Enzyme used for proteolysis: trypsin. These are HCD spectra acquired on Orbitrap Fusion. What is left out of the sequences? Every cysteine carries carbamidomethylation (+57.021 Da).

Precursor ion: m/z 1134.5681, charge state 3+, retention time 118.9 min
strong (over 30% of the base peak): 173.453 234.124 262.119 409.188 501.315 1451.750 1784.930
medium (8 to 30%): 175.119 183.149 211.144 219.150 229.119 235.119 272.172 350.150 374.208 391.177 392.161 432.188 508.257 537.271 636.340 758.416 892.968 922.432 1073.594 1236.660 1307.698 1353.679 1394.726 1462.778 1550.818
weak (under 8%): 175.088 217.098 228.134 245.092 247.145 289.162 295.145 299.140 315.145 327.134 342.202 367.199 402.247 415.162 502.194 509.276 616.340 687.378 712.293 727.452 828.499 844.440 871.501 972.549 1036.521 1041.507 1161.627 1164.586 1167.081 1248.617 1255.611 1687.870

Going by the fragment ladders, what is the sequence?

The precursor ion (m/z 1134.5681, charge 3+) has a neutral mass of 3400.682 Da.

The y ions, taken from the C-terminus, build up from water plus a proton (19.018):
y1 175.119: +156.101 = R
y2 289.162: +114.043 = N
y3 402.247: +113.085 = L/I
y4 501.315: +99.068 = V
y5 616.340: +115.025 = D
y6 687.378: +71.038 = A
y7 758.416: +71.038 = A
y8 871.501: +113.085 = L/I
y9 972.549: +101.048 = T
y10 1073.594: +101.045 = T
y11 1236.660: +163.066 = Y
y12 1307.698: +71.038 = A
y13 1394.726: +87.028 = S
y14 1451.750: +57.024 = G
y15 1550.818: +99.068 = V
y16 1687.870: +137.052 = H
y17 1784.930: +97.060 = P
Beyond the last y ion, up to the whole peptide (MH+): 1616.76 = unidentified residues

Take a proton (1.007) as the start and read the b series from the N-terminus:
b2 262.119: +261.112 = a gap that could be F + N
b3 409.188: +147.069 = F
b4 508.257: +99.069 = V

Across the two ladders, b 508.257 to the complement of y 1784.930: 1109.51 = unidentified residues

These steps get as far as [261.112 Da]FV[1109.51 Da]PHVGSAYTTLAADVLNR, leaving the gaps open. Any L could be I.

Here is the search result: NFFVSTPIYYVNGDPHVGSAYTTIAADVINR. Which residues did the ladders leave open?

261.112 Da is NF, whose residues add up to 261.111.
1109.51 Da is STPIYYVNGD, whose residues add up to 1109.503.
Its calculated mass is 3400.673 Da, and the precursor gives 3400.682.

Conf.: near certain, 99%
Annotation: 409.19 (b3+), 234.12 (a2+), 1451.75 (y14+), 262.12 (b2+), 1784.93 (y17+), 501.32 (y4+), 892.97 (y17++), 235.12 (internal PH), 758.42 (y7+), 374.21 (internal PIY), 1550.82 (y15+), 211.14 (internal PI), 183.15 (internal PI-CO), 537.27 (internal PIYY), 1073.59 (y10+), 391.18 (b3-H2O+), 1353.68 (y25++), 1236.66 (y11+), 175.12 (y1+), 219.15 (internal FV-CO), 636.34 (internal PIYYV), 508.26 (b4+), 1307.70 (y12+), 1394.73 (y13+), 392.16 (b3-NH3+), 871.50 (y8+), 687.38 (y6+), 327.13 (internal YY), 402.25 (y3+), 972.55 (y9+), 844.44 (y16++), 616.34 (y5+), 247.15 (internal FV), 1248.62 (y23++), 1167.08 (y22++), 289.16 (y2+), 1687.87 (y16+), 245.09 (b2-NH3+), 299.14 (internal YY-CO), 228.13 (internal IN), 295.15 (internal FF)